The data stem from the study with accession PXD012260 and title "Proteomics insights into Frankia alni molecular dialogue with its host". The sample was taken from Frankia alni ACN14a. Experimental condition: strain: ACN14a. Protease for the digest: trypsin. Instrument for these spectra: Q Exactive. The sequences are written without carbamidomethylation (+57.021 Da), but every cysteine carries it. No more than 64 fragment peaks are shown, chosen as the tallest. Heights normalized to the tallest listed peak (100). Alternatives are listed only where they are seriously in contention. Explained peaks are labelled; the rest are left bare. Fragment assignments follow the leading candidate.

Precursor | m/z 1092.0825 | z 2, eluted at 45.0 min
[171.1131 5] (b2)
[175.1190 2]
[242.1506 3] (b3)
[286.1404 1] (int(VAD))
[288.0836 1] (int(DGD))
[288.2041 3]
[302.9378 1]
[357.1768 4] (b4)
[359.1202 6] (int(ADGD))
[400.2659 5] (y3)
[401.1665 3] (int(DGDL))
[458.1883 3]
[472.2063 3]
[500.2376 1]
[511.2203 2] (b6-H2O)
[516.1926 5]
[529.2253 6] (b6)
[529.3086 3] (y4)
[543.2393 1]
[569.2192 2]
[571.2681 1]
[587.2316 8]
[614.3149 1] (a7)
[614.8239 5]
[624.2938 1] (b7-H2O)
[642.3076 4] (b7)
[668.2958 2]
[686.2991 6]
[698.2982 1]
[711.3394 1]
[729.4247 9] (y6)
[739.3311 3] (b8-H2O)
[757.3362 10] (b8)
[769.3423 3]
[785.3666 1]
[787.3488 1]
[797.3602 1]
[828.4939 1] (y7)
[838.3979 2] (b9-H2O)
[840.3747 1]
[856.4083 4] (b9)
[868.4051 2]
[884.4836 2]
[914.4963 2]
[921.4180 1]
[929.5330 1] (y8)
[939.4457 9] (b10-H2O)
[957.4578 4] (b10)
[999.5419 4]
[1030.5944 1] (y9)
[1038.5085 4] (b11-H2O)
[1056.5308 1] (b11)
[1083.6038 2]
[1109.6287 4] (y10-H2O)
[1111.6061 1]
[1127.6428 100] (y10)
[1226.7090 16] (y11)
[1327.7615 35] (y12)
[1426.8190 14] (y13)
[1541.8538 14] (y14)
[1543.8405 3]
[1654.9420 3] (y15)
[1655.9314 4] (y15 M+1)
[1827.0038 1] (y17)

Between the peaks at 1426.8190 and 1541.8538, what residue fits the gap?
Subtraction gives 115.0348, which matches the residue mass of aspartate (D) (115.0269).

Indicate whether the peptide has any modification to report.
No modifications to list.

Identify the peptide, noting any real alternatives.
AVADGDLDVTVPTTVTVERPK
Assignment confidence: almost certain